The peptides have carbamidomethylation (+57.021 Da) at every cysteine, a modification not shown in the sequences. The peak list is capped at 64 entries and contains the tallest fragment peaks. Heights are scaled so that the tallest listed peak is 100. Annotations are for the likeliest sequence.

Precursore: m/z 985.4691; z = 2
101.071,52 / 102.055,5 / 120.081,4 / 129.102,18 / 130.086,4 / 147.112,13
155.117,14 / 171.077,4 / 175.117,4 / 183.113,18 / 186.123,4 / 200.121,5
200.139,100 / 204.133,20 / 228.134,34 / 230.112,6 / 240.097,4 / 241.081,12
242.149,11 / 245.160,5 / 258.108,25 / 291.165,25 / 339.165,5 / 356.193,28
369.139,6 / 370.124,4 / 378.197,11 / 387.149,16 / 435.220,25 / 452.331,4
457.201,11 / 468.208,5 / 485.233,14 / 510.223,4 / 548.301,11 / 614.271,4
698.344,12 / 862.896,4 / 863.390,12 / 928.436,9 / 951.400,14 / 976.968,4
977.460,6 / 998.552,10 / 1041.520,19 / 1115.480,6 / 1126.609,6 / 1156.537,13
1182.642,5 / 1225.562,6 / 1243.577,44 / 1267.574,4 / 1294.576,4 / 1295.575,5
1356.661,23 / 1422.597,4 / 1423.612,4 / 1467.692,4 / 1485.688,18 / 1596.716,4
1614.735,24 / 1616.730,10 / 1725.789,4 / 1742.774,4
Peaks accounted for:
m/z 101.071: imm(Q)
m/z 102.055: imm(E)
m/z 129.102: y1-H2O
m/z 130.086: y1-NH3
m/z 147.112: y1
m/z 186.123: y2-H2O
m/z 200.139: a2
m/z 204.133: y2
m/z 228.134: b2
m/z 230.112: QE-CO internal
m/z 240.097: QE-H2O internal
m/z 242.149: LQ internal
m/z 258.108: QE internal
m/z 291.165: y3
m/z 339.165: b3-NH3
m/z 356.193: b3
m/z 369.139: QEE-H2O internal
m/z 378.197: y4
m/z 387.149: QEE internal
m/z 435.220: y5
m/z 468.208: b4-NH3
m/z 485.233: b4
m/z 548.301: y6
m/z 614.271: b5
m/z 862.896: y16-H2O²⁺
m/z 863.390: y16-NH3²⁺
m/z 928.436: y9
m/z 976.968: precursor-NH3²⁺
m/z 1041.520: y10
m/z 1156.537: y11
m/z 1225.562: y12-H2O
m/z 1243.577: y12
m/z 1294.576: b11
m/z 1295.575: b11 M+1
m/z 1356.661: y13
m/z 1467.692: y14-H2O
m/z 1485.688: y14
m/z 1596.716: y15-H2O
m/z 1614.735: y15
m/z 1725.789: y16-NH3
m/z 1742.774: y16
Sequences that fit:
1) NLQEEISDLTEQLGSSGK plus a sodium ion in place of a proton (+21.982 Da), site not determined | 0.90
Protein: Myosin-7 (MYH7, P12883)
Observed mass: 1968.924 Da

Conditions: The biological material was derived from Homo sapiens. The sample: material: normal palmar fascia explant tissue; clinical group: normal (carpal tunnel surgery control). Digested with trypsin. Recorded on Q Exactive.